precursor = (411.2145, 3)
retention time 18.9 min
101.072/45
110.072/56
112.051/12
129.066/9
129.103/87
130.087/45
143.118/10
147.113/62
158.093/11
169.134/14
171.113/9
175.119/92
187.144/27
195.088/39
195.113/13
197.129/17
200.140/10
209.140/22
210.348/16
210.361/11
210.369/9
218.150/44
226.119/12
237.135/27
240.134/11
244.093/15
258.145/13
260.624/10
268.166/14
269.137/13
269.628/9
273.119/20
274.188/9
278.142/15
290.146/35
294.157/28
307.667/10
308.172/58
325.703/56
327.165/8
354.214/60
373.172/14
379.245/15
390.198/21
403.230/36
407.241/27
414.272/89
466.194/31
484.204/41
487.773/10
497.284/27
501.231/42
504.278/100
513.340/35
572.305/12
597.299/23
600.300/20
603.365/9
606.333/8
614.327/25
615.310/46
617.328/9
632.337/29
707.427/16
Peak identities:
y1	175.119
y2	290.146
y3	403.230
y4	504.278
y5	632.337
b2	258.145
b3	373.172
b4	501.231
b5	600.300
y1-NH3	158.093
y2-NH3	273.119
y5-H2O	614.327
y5-NH3	615.310
y5-H2O++	307.667
b2-H2O	240.134
b4-NH3	484.204
a5	572.305
imm(Q)	101.072
Best candidate: KEDQVQTIDR
P(correct): 0.99
Other possibilities: -
Chemical formula: C50H86N16O20
Precursor mass error: +1.0 ppm
Intensity explained: 34%
Bond coverage: 8 of 9
Observed mass: 1230.622 Da
Stretches of unproven order: K1-E2

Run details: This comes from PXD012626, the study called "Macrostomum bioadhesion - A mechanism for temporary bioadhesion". Material from Macrostomum lignano was analysed. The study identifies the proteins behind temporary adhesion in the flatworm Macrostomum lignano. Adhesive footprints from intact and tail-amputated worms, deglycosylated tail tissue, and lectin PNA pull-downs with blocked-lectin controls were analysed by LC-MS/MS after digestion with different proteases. Sample conditions: strain: DV1; material: tail tissue; extract: deglycosylated. The proteins had been digested by trypsin. For these measurements the instrument was Q Exactive and fragmentation was done by HCD.